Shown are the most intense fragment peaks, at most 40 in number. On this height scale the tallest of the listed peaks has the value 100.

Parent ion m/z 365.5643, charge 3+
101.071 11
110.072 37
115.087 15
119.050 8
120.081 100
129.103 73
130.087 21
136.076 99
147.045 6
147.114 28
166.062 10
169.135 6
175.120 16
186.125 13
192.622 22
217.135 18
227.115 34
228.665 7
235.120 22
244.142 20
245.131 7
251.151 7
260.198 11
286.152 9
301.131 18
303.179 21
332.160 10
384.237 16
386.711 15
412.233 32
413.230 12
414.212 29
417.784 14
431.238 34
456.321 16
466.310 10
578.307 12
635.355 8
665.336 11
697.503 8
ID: YPHLKPVLK
Assignment confidence: very strong
Mods: none
Molecular formula: C54H87N13O11
Precursor mass error: +5.7 ppm
Share of listed intensity explained: 37%
Backbone bonds with an ion: 6 of 8
Taxon: Saccharomyces cerevisiae
Fragment annotation: 147.114 (y1); 260.198 (y2); 456.321 (y4); 228.665 (y4 2+); 697.503 (y6); 417.784 (y7 2+); 466.310 (y8 2+); 129.103 (y1-H2O); 130.087 (y1-NH3); 110.072 (H immonium); 136.076 (Y immonium)

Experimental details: The sample analysed here came from Saccharomyces cerevisiae. Recorded for this sample: material: mitochondria; genotype: fmp40 deletion; method: Orbitrap Exploris 480, DDA positive mode. Proteins were digested with trypsin. The spectra were recorded with HCD fragmentation.